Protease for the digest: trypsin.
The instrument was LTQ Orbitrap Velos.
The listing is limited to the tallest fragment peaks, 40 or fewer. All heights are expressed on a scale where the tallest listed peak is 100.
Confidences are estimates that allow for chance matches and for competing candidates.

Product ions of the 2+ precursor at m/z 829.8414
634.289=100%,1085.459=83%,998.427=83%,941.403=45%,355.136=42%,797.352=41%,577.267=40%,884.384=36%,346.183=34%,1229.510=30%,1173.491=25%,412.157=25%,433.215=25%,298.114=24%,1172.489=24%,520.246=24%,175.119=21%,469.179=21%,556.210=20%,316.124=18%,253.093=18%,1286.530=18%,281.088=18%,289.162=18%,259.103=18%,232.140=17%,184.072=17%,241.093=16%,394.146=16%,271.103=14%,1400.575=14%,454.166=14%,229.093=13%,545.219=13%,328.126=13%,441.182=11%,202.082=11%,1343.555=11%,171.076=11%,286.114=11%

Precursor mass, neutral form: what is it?
The expression (m/z − 1.00728) × 2 evaluates to 1657.668 Da.

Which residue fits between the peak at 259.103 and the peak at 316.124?
The match is glycine (G): gap 57.021, residue mass 57.021.

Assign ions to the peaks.
y1 +R at 175.119; y2 +G at 232.140; y3 +G at 289.162; y4 +G at 346.183; y5 +S at 433.215; y6 +S at 520.246; y7 +G at 577.267; y8 +G at 634.289; y9 +Y at 797.352; y10 +S at 884.384; y11 +G at 941.403; y12 +G at 998.427; y13 +S at 1085.459; y14 +S at 1172.489; y15 +G at 1229.510; y16 +G at 1286.530; y17 +G at 1343.555; y18 +G at 1400.575; b3 +GGS at 202.082; b4 +G at 259.103; b5 +G at 316.124; b3-H2O at 184.072; b4-H2O at 241.093; b5-H2O at 298.114; b6-H2O at 355.136; b7-H2O at 412.157; b8-H2O at 469.179; b9-H2O at 556.210; GGGG internal at 229.093; y14 isotope at 1173.491

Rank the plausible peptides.
GGSGGGGGSSGGSYGGSSGGGR (confidence 0.99)

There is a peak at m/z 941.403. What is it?
m/z 941.403 is due to y11, that is, the last 11 residues (GSYGGSSGGGR), charge 1+.

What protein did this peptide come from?
Keratin, type II cytoskeletal 1 (Krt1, P04104, Mus musculus), residues 586 to 607.

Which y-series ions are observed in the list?
y1, y2, y3, y4, y5, y6, y7, y8, y9, y10, y11, y12, y13, y14, y15, y16, y17 and y18.

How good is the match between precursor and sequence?
The calculated m/z is 829.8411, so the error is +0.3 ppm.